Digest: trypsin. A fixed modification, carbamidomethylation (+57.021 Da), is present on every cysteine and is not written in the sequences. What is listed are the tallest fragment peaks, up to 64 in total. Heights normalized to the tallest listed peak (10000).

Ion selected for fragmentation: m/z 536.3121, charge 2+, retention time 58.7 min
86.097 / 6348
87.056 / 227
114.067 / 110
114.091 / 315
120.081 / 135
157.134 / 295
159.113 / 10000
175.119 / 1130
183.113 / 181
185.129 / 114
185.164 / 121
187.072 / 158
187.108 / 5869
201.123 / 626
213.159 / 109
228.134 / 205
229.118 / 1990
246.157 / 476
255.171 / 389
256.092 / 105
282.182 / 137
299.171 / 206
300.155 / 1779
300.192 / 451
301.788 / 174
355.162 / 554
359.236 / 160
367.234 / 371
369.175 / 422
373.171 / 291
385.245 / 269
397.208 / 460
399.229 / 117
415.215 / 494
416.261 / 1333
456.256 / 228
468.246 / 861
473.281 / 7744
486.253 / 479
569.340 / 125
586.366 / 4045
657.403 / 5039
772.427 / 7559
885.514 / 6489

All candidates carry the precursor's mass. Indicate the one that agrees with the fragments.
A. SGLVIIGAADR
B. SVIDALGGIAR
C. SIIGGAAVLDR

B
Matched b and y ions per candidate: 1 for A, 13 for B and 2 for C.

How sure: almost certain
Fragment ions: 86.097: Imm-L/I | 157.134: int AL-CO | 159.113: a2 | 175.119: y1 | 185.129: int AL | 185.164: int VI-CO | 187.072: int DA | 187.108: b2 | 201.123: int ID-CO | 213.159: int VI | 228.134: int LGG | 229.118: int ID | 246.157: y2 | 282.182: b3-H2O | 299.171: int ALGG | 300.155: int IDA | 300.192: b3 | 359.236: y3 | 397.208: b4-H2O | 399.229: y4-NH3 | 415.215: b4 | 416.261: y4 | 456.256: y5-NH3 | 468.246: b5-H2O | 473.281: y5 | 486.253: b5 | 569.340: y6-NH3 | 586.366: y6 | 657.403: y7 | 772.427: y8 | 885.514: y9